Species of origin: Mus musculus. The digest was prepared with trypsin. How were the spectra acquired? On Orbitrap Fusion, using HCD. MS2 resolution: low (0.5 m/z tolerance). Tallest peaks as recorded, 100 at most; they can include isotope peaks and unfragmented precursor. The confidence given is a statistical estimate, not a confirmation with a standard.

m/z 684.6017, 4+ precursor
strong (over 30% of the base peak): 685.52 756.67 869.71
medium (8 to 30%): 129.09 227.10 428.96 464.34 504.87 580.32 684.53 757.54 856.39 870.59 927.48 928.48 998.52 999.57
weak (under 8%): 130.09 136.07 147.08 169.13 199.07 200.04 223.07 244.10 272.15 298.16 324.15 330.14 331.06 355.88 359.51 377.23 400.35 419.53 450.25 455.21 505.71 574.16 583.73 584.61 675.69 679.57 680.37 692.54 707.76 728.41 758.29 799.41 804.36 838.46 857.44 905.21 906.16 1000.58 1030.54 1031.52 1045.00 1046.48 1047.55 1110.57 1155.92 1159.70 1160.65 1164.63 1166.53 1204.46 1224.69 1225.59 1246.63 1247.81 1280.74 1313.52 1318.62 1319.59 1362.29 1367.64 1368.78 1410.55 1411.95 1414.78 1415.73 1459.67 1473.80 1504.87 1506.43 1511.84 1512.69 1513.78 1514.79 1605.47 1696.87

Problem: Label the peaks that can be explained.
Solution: 129.09 is y(1)-H2O, 147.08 is y(1), 324.15 is b(3)-NH3, 400.35 is b(9)(2+), 428.96 is b(10)(2+), 464.34 is y(4) or b(11)(2+), 504.87 is y(14)(3+), 580.32 is y(10)(2+) or y(16)(3+), 680.37 is parent-H2O(4+), 728.41 is b(8), 756.67 is y(14)(2+), 799.41 is b(9), 804.36 is y(7), 838.46 is b(10)-H2O, 856.39 is b(10), 857.44 is b(10)+i, 869.71 is y(16)(2+), 905.21 is y(17)(2+), 927.48 is b(11), 928.48 is b(11)+i, 998.52 is b(12), 999.57 is b(12)+i, 1046.48 is y(9), 1047.55 is y(9)+i, 1511.84 is y(14)

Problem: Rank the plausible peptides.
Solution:
* KPDVSGSGAGAAPEPPASLLEPSRETSK 0.98